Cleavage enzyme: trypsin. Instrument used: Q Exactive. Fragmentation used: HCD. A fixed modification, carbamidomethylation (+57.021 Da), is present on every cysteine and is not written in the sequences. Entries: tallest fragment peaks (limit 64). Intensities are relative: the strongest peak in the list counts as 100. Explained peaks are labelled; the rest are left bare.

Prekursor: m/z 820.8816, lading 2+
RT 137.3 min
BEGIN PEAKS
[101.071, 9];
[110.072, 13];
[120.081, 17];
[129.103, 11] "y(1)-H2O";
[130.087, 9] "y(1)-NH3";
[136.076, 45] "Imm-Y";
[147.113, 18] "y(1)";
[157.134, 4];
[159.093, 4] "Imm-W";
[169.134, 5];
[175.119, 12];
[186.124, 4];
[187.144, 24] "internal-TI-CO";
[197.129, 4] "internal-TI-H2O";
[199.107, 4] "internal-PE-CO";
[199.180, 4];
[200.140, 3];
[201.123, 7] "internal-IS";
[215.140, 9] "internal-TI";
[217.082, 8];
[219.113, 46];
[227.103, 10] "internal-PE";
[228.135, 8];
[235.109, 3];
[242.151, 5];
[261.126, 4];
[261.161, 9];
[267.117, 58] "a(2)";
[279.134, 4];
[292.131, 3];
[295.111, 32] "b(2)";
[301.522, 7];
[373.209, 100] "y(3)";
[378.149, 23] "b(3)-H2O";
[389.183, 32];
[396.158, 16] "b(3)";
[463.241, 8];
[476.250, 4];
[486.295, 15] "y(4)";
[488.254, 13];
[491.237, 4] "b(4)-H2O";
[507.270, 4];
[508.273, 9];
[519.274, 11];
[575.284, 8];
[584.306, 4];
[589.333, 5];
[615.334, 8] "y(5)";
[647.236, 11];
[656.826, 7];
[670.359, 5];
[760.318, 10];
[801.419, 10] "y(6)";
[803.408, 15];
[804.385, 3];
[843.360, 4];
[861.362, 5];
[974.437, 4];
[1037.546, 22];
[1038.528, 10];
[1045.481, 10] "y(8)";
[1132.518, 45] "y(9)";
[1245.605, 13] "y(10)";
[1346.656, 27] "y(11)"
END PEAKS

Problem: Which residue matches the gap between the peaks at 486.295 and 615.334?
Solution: A difference of 129.039 is observed; it matches glutamate (E), residue mass 129.043.

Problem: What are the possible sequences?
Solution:
  YMTISDEWEIPEK - 99%

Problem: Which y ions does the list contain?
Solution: y1, y3, y4, y5, y6, y8, y9, y10 and y11.

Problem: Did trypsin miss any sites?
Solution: Zero.

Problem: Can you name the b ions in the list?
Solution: b2 and b3.

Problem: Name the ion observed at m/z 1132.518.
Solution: m/z: 1132.518 | Ion: y(9) | Description: the last 9 residues (SDEWEIPEK), charge 1+